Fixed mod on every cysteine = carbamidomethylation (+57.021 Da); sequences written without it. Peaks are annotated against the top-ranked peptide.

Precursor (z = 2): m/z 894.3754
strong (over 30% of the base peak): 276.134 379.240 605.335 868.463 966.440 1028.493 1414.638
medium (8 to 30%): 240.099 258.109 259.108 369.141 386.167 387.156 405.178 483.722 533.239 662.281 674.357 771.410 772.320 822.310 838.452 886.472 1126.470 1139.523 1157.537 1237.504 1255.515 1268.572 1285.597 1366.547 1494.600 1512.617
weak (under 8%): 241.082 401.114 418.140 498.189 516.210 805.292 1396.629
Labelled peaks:
240.099: int(QE-H2O)
258.109: int(QE)
259.108: b2-NH3
276.134: b2
379.240: y3
386.167: int(QEQ)
405.178: b3
418.140: int(QEC)
483.722: y8++
516.210: b4-NH3
533.239: b4
605.335: y5
662.281: b5
674.357: y6-H3PO4
771.410: y7-H3PO4
805.292: b6-NH3
822.310: b6
868.463: y8-H3PO4
966.440: y8
1028.493: y9-H3PO4
1126.470: y9
1157.537: y10-H3PO4
1237.504: y10-H2O
1255.515: y10
1285.597: y11-H3PO4
1366.547: y11-NH3
1414.638: y12-H3PO4
1494.600: y12-H2O
1512.617: y12
Likeliest peptide: FQEQECPPS(+79.97)PEPTR(+6.02)
Certainty: very strong, 99%
Other candidates: none found
Formula: C66[13C]6H109N20O29PS; Calculated monoisotopic mass: 1786.7329 Da; Precursor error: +1.9 ppm; Explained intensity: 87%; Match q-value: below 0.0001; Protein: Ras-related protein R-Ras2 (RRAS2, P62070); Position in protein: 178-191; Order taken from the database: F1-Q2, P7-S9, P10-E11, P12-R14

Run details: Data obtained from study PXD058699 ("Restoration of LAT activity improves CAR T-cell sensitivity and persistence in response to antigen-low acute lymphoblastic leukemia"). Species of origin: Homo sapiens. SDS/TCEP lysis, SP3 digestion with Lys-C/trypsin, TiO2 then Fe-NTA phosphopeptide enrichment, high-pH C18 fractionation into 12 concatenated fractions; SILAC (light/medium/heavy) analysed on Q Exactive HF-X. Conditions of this sample: strain: Jurkat (CD22BBz CAR clone) co-incubated with NALM6; material: cells; time: 15 min co-incubation; extract: phosphopeptides (TiO2 and Fe-NTA enrichment); fraction: high pH fraction 5. The peptides result from digestion with trypsin. MS2 spectra: HCD, acquired on Q Exactive HF-X.